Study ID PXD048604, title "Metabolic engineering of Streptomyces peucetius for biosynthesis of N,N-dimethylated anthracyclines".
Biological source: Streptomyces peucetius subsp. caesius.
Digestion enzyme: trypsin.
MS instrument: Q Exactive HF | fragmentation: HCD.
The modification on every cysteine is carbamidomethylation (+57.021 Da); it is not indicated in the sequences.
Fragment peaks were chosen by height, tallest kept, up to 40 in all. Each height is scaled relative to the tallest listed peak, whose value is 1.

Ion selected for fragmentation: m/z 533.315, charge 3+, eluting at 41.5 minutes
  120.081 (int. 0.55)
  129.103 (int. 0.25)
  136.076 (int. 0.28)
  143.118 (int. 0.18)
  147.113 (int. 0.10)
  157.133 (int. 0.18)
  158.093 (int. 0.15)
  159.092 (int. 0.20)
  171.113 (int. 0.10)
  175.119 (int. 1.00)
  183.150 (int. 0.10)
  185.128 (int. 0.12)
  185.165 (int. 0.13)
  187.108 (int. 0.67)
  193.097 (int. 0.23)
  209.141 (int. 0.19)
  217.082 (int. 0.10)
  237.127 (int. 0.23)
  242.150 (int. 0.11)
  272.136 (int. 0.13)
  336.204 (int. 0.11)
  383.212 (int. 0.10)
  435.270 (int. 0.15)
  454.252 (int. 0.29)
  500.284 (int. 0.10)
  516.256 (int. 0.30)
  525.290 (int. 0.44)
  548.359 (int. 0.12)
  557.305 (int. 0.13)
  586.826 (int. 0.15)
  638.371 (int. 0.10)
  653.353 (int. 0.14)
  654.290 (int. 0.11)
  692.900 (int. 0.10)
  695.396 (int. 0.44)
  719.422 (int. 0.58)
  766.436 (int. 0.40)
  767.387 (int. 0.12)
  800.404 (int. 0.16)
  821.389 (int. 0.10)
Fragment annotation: 143.118 [int IG-CO] | 157.133 [int IA-CO] | 158.093 [y1-NH3] | 171.113 [int IG] | 175.119 [y1] | 185.128 [int IA] | 209.141 [a2] | 242.150 [int GIA] | 336.204 [b3] | 383.212 [y3] | 435.270 [b4] | 454.252 [y4] | 525.290 [y5] | 548.359 [b5] | 638.371 [y6] | 695.396 [y7] | 719.422 [b8] | 766.436 [y8]
Peptide: HVVVIGGGIAGLAAAHR
Reliability: secure, 99%
Modifications: none; Elemental formula: C71H120N24O18; Calculated mass: 1596.9212 Da; Backbone bonds with an ion: 11 of 16; Precursor neutral mass: 1596.923 Da; Order taken from the database: H1-V3, A15-H16